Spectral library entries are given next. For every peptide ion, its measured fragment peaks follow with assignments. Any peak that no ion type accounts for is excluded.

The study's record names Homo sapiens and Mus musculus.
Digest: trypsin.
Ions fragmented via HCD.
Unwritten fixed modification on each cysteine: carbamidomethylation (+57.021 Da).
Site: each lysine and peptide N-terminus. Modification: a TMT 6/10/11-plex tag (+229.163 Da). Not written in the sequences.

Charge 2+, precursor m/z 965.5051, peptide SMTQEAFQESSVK
230.169: 100 [cleaved tag]
289.207: 6 [a1+]
317.202: 12 [b1+]
376.274: 38 [y1+]
420.246: 8 [a2+]
549.292: 14 [b3+]
649.397: 10 [y4+]
659.329: 6 [b4-H2O+]
677.346: 12 [b4+]
806.386: 25 [b5+]
849.434: 7 [a6+]
877.431: 23 [b6+]
996.499: 11 [a7+]
1024.487: 7 [b7+]
1053.586: 7 [y7+]
1281.594: 8 [b9+]
Certainty: 99%

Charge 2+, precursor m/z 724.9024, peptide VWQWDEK
159.091: 6 [W immonium]
230.170: 100 [cleaved tag]
287.150: 1 [internal-WQ-CO]
301.243: 43 [a1+]
315.144: 6 [internal-WQ]
329.238: 61 [b1+]
376.275: 29 [y1+]
505.318: 49 [y2+]
515.317: 23 [b2+]
615.382: 7 [a3+]
616.251: 1 [internal-WQWD]
620.344: 20 [y3+]
626.345: 2 [b3-NH3+]
643.376: 25 [b3+]
715.897: 4 [parent-H2O++]
716.386: 10 [parent-NH3++]
801.458: 5 [a4+]
806.423: 31 [y4+]
829.452: 7 [b4+]
917.454: 7 [y5-NH3+]
934.480: 15 [y5+]
944.479: 24 [b5+]
1045.524: 2 [a6+]
1073.522: 6 [b6+]
1120.559: 34 [y6+]
Certainty: 99%

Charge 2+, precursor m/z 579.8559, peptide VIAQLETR
112.087: 3 [R-NH3 immonium]
158.092: 12 [y1-NH3+]
175.119: 41 [y1+]
200.103: 5 [internal-AQ]
230.170: 77 [cleaved tag]
243.134: 3 [internal-LE]
259.140: 18 [y2-NH3+]
276.167: 100 [y2+]
301.244: 32 [a1+]
313.187: 10 [internal-IAQ]
329.239: 48 [b1+]
371.191: 2 [internal-QLE]
388.182: 3 [y3-NH3+]
405.210: 3 [y3+]
414.328: 5 [a2+]
426.272: 2 [internal-IAQL]
442.323: 27 [b2+]
501.267: 3 [y4-NH3+]
513.360: 31 [b3+]
518.294: 5 [y4+]
570.851: 7 [parent-H2O++]
613.424: 7 [a4+]
628.340: 2 [y5-H2O+]
629.330: 3 [y5-NH3+]
641.418: 63 [b4+]
646.353: 5 [y5+]
717.390: 20 [y6+]
726.509: 3 [a5+]
754.502: 26 [b5+]
830.473: 37 [y7+]
855.548: 5 [a6+]
883.544: 34 [b6+]
Certainty: 99%